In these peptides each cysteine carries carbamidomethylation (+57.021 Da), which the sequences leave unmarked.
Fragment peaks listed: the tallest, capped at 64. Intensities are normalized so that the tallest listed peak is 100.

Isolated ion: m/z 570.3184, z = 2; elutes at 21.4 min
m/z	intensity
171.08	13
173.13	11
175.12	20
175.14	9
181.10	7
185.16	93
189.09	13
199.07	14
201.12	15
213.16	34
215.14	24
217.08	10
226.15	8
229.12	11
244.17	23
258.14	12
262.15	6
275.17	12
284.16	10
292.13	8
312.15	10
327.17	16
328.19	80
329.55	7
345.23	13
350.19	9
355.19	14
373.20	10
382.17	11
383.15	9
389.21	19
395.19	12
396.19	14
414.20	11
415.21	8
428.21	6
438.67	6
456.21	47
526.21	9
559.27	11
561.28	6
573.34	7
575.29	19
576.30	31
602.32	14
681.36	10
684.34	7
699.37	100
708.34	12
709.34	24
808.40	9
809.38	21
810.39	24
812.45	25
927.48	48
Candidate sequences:
* VLDLPTQEPK (99%)
PTMs: none
Chemical formula: C51H86N12O17
Precursor mass error: -1.0 ppm
Bonds covered: 6 of 9
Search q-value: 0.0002
Measured neutral mass: 1138.622 Da
Stretches of unproven order: V1-L2, T6-Q7, P9-K10
Matched peaks:
185.16 a_2+
201.12 internal LD-CO
213.16 b_2+
226.15 y_2-H2O+
229.12 internal LD
244.17 y_2+
327.17 internal PTQ
328.19 b_3+
350.19 y_6++
355.19 y_3-H2O+
373.20 y_3+
456.21 internal PTQE
602.32 y_5+
681.36 y_6-H2O+
699.37 y_6+
812.45 y_7+
927.48 y_8+

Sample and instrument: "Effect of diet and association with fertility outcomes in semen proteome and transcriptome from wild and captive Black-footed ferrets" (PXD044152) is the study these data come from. Derived from Mustela nigripes. Sample conditions: material: semen (pooled by diet group); method: C18 nanoLC 60 min, Orbitrap Exploris 480, data-dependent acquisition. The proteins were cleaved with trypsin.